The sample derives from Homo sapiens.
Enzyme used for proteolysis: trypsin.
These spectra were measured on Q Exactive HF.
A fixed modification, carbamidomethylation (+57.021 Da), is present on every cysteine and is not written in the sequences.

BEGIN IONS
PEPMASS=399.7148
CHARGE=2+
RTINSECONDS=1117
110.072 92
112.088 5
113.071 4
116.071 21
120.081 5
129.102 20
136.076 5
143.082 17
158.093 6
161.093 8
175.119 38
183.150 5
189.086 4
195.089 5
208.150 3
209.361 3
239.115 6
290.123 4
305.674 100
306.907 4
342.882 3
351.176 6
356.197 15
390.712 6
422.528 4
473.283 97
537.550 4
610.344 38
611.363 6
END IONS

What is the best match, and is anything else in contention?
STHGQLR, probability 0.90

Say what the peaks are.
110.07 -> immonium H, 112.09 -> immonium R-NH3, 158.09 -> y1-NH3+, 161.09 -> a2+, 175.12 -> y1+, 189.09 -> b2+, 195.09 -> internal HG, 239.12 -> internal TH, 305.67 -> y5++, 356.20 -> y6++, 390.71 -> precursor-H2O++, 473.28 -> y4+, 610.34 -> y5+